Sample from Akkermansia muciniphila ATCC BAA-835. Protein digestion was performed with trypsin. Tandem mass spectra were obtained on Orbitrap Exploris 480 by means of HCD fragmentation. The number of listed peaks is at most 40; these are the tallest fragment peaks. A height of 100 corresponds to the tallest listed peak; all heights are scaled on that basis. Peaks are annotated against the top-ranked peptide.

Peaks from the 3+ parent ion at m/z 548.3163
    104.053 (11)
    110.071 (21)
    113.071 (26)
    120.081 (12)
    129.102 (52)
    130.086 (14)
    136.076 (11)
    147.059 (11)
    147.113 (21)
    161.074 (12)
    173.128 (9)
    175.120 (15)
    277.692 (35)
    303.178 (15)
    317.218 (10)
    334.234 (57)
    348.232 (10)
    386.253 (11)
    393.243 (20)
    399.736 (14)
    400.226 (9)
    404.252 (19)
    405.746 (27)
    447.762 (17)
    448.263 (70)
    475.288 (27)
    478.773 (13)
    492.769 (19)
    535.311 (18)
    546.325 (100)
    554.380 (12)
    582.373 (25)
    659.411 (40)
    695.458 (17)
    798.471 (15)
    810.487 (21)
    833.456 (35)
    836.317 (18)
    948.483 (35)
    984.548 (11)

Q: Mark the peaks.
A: 147.113 -> y1; 317.218 -> y3; 404.252 -> y4; 475.288 -> y5; 546.325 -> y6; 659.411 -> y7; 833.456 -> y8; 948.483 -> y9; 386.253 -> b3; 582.373 -> b5; 695.458 -> b6; 348.232 -> b6^2+; 810.487 -> b7; 405.746 -> b7^2+; 492.769 -> b8^2+; 129.102 -> y1-H2O; 130.086 -> y1-NH3; 554.380 -> a5

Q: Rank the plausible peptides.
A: TRKPVLDC(pam)IAASGLK
Confidence: probable, 90%